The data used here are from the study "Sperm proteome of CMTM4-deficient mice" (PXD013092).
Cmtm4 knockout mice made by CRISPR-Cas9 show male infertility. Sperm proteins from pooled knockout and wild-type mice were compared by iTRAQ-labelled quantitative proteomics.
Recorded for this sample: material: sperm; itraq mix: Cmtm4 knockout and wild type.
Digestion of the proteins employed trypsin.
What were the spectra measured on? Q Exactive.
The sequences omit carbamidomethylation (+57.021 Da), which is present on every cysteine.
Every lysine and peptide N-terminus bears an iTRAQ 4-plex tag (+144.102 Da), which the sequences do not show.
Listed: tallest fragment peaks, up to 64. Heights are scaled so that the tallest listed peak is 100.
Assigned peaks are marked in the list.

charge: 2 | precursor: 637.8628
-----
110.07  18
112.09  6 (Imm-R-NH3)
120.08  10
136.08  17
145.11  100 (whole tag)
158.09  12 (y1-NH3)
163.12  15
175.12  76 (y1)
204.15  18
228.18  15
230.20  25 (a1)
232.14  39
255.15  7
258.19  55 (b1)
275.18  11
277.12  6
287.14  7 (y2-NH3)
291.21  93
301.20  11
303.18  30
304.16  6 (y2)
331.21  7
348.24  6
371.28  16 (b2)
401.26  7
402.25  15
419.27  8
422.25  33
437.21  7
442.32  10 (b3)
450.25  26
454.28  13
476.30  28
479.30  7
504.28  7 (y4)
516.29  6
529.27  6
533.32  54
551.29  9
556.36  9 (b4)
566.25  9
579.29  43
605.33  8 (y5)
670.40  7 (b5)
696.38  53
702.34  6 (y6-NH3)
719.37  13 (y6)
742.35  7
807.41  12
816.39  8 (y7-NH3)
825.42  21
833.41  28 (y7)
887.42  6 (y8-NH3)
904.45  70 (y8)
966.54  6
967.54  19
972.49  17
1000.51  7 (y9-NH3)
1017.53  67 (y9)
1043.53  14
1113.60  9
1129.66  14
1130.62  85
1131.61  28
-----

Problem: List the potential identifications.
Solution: LIANNTTVER (99%)

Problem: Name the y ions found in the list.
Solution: y1, y2, y4, y5, y6, y7, y8 and y9.

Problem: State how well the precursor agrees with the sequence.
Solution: Theoretical m/z 637.8629; mass error -0.1 ppm.

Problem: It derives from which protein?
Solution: Actin-like protein 6A (Actl6a, Q9Z2N8), residues 380 to 389.